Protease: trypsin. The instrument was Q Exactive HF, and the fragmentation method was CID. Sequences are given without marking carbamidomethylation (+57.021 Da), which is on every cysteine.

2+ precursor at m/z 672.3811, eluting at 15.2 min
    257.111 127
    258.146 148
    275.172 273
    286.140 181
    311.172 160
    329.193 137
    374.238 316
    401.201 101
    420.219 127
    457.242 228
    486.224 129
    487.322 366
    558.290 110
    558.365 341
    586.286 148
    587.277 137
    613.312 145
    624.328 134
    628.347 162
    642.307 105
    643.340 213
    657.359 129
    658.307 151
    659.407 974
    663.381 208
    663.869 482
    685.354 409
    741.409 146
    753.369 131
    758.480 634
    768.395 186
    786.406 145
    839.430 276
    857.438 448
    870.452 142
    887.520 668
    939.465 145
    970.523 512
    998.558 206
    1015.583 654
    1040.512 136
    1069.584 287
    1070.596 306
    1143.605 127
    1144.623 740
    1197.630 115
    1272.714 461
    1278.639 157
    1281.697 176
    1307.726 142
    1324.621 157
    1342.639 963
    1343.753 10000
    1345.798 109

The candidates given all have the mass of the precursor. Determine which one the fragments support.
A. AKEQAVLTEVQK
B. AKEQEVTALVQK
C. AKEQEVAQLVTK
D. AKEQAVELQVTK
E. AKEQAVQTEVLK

B, which is AKEQEVTALVQK.

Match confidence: 0.99
Matched peaks:
mz,ion
275.17,y2
374.24,y3
487.32,y4
558.37,y5
659.41,y6
758.48,y7
887.52,y8
1015.58,y9
1144.62,y10
1272.71,y11
457.24,b4
586.29,b5
685.35,b6
786.41,b7
857.44,b8
970.52,b9
1069.58,b10
1197.63,b11
258.15,y2-NH3
998.56,y9-NH3
628.35,y11-NH3 2+
311.17,b3-H2O
768.40,b7-H2O
839.43,b8-H2O
420.22,b8-H2O 2+
558.29,a5
657.36,a6
663.38,parent-H2O 2+
663.87,parent-NH3 2+
1343.75,parent
401.20,internal EVTA
486.22,internal EQEV
1070.60,b10 isotope